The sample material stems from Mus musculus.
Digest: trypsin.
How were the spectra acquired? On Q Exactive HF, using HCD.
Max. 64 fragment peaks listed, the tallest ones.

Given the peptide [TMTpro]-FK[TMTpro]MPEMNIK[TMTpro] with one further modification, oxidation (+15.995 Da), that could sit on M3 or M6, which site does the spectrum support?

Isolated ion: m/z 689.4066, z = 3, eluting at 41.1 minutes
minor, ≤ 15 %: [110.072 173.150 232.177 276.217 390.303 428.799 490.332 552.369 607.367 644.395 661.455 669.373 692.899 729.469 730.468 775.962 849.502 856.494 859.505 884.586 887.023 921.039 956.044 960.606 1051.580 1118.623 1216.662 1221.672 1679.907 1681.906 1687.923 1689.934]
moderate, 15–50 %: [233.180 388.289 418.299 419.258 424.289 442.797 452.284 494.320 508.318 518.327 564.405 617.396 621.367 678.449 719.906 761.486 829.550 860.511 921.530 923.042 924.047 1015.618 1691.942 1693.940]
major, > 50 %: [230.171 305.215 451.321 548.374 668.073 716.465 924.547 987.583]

Take b3^2 at 508.318, b5^2 at 621.367 and y6 at 1051.580: this evidence fits M6 and not M3. Modified at M6: [TMTpro]-FK[TMTpro]MPEM[Oxidation]NIK[TMTpro].

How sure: high, 99%
Fragment ions:
m/z 451.321: y1
m/z 305.215: whole tag
m/z 668.073: precursor-CH4SO^3
m/z 987.583: y6-CH4SO
m/z 452.284: b1
m/z 508.318: b3^2
m/z 442.797: b2^2
m/z 564.405: y2
m/z 761.486: y4-CH4SO
m/z 678.449: y3
m/z 424.289: a1
m/z 621.367: b5^2
m/z 884.586: b2
m/z 1118.623: y7-CH4SO
m/z 1051.580: y6